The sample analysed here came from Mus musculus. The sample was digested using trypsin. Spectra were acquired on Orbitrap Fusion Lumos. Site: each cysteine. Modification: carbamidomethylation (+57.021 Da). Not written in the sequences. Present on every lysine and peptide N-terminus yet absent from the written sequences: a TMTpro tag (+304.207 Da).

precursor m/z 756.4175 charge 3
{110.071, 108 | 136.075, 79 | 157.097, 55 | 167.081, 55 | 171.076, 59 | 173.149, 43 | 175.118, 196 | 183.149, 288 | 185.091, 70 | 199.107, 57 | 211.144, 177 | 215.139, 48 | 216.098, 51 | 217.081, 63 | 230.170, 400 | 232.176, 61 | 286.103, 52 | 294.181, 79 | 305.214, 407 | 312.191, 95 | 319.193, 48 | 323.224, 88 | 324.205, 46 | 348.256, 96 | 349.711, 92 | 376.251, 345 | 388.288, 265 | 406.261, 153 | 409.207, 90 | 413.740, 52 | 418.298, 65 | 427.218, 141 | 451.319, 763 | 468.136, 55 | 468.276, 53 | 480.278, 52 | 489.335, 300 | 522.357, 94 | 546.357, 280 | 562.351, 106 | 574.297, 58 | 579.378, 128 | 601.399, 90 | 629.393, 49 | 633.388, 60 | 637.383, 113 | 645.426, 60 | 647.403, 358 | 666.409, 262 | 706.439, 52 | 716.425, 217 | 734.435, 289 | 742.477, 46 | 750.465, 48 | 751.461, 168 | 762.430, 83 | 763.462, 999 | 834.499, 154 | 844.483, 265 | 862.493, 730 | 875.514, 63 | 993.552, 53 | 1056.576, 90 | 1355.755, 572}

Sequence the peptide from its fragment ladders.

The 3+ precursor ion, m/z 756.4175, has neutral mass 2266.231 Da.

y series from the C-terminal end, starting value H2O + H+ (19.018):
y1 451.319: +432.301 = K(+304.21)
y2 579.378: +128.059 = Q
y3 666.409: +87.031 = S
y4 763.462: +97.053 = P
Going from the last y ion to the whole peptide (MH+): 1503.78 = a stretch that the mass alone does not identify

The b ladder begins at 1.007 (a proton) and is read from the N-terminus:
b1 376.251: +375.244 = A with the terminal +304.21
b2 489.335: +113.084 = L/I
b3 546.357: +57.022 = G
b4 647.403: +101.046 = T
b5 734.435: +87.032 = S
b6 862.493: +128.058 = Q

Across the two ladders, b 862.493 to the complement of y 763.462: 642.29 = a stretch that the mass alone does not identify

The steps fix ALGTSQ(642.29 Da)PSQK, where a mass stands for residues that they leave open. I and L are not distinguished.

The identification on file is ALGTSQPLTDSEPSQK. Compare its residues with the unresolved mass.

The gap of 642.29 is PLTDSE, calculated 642.286.
Whole peptide: calculated 2266.230 Da, measured 2266.231.

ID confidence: 0.99
Peak annotations: 451.319 y1, 579.378 y2, 666.409 y3, 763.462 y4, 376.251 b1, 489.335 b2, 546.357 b3, 647.403 b4, 734.435 b5, 862.493 b6, 562.351 y2-NH3, 629.393 b4-H2O, 716.425 b5-H2O, 844.483 b6-H2O, 348.256 a1, 706.439 a5, 834.499 a6, 157.097 PS-CO internal, 167.081 PS-H2O internal, 183.149 PL-CO internal, 185.091 PS internal, 211.144 PL internal, 215.139 LT internal, 216.098 SQ internal, 217.081 TD internal, 294.181 PLT-H2O internal, 312.191 PLT internal, 427.218 PLTD internal, 305.214 intact tag